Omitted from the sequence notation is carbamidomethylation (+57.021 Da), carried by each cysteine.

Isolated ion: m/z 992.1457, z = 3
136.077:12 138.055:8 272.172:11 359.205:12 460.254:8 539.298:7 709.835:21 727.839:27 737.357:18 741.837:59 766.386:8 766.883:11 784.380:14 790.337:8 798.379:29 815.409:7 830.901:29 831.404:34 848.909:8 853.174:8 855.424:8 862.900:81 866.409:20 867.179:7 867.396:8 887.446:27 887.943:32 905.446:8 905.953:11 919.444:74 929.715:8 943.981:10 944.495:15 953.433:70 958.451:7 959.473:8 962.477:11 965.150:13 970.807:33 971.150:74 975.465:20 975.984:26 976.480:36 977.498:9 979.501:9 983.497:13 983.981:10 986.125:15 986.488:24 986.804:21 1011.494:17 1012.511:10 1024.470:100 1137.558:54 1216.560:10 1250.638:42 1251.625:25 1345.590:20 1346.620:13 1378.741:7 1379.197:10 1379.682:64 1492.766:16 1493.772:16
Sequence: AM(ox)EQEVVRQEEHIELIASENYTSPR
Estimated probability: 99%
PTMs: oxidation on M2
Monoisotopic mass: 2973.4138 Da
Precursor mass error: +0.5 ppm
Matched intensity: 54%
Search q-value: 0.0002
Precursor neutral mass: 2973.415 Da
Order taken from the database: A1-R8, Q9-E10, N20-Y21, P24-R25
Labelled peaks: 136.077 is Y immonium, 272.172 is y2, 359.205 is y3, 460.254 is y4, 737.357 is y6, 741.837 is b12(2+), 798.379 is b13(2+), 815.409 is y14(2+), 862.900 is b14(2+), 866.409 is y7, 919.444 is b15(2+), 953.433 is y8, 959.473 is b8, 975.984 is b16(2+), 976.480 is b16(2+) M+1, 1011.494 is b17(2+), 1024.470 is y9, 1137.558 is y10, 1216.560 is b10, 1250.638 is y11, 1379.682 is y12, 1492.766 is y13, 1493.772 is y13 M+1

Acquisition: Digestion enzyme: trypsin. The mass spectrometer used was LTQ Orbitrap Elite, with HCD as the fragmentation method.